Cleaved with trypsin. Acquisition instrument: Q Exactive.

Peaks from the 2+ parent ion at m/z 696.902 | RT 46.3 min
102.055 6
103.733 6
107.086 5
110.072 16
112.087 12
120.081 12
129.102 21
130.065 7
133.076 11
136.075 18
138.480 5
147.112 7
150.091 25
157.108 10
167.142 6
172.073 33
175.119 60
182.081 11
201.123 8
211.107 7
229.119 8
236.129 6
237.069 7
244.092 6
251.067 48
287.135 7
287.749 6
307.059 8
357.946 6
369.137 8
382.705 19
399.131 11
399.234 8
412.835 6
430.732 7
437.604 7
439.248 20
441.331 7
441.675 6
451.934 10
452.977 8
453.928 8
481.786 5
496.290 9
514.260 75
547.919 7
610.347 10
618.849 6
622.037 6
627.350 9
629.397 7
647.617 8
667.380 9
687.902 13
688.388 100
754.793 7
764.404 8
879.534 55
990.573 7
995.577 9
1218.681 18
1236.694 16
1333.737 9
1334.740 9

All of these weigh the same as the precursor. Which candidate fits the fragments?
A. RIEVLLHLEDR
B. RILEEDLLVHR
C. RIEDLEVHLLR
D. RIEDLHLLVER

D
How many b and y ions match? 5 for A, 4 for B, 8 for C and 13 for D.

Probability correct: 99%
Annotated peaks:
mz,ion
688.388,parent-NH3++
514.260,b4
175.119,y1
879.534,y7
439.248,b7++
382.705,b6++
1218.681,b10
110.072,imm(H)
1236.694,y10
687.902,parent-H2O++
112.087,imm(R-NH3)
157.108,y1-H2O
627.350,b5
399.234,b3
201.123,internal-DL-CO
764.404,b6
229.119,internal-DL
990.573,b8
287.135,y2-NH3
629.397,y5
430.732,b7-NH3++
102.055,imm(E)
618.849,y10++